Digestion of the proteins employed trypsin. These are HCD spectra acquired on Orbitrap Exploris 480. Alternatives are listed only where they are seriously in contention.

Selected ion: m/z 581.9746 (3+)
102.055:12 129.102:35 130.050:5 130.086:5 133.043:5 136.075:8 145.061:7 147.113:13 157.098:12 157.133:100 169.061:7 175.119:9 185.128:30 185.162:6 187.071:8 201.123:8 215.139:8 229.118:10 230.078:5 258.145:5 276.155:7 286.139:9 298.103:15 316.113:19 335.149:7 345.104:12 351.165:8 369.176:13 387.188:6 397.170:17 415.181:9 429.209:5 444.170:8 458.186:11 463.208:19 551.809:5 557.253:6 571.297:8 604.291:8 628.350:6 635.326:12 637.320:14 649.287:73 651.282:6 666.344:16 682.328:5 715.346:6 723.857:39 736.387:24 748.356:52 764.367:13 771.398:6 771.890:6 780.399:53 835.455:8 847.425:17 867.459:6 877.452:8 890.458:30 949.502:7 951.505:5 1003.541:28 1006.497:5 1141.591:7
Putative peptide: AIIDNDVLGTKAEQEK (99%)
PTMs: none | Chemical formula: C74H126N20O28 | Theoretical neutral mass: 1742.9050 Da | Precursor mass error: -1.8 ppm | Matched intensity: 47%
Identified fragments: a2+ (157.133), y14++ (780.399), y13++ (723.857), y1-H2O+ (129.102), b2+ (185.128), y8+ (890.458), y9+ (1003.541), y12++ (666.344), y1+ (147.113), imm(E) (102.055), internal DND (345.104), internal IDND (458.186), internal DNDV (444.170), y5+ (604.291), y2+ (276.155), y13-NH3++ (715.346), y3-NH3+ (387.188), y14-H2O++ (771.398), y14-NH3++ (771.890), y1-NH3+ (130.086), y10++ (551.809), y2-H2O+ (258.145)
Apparently also in the isolation window: EGEVVWQC(cam)R (2+, m/z 581.77): y1+ (175.119), b2+ (187.071), b3+ (316.113), y2+ (335.149), b4+ (415.181), y3+ (463.208), y4+ (649.287), y5+ (748.356), y6+ (847.425)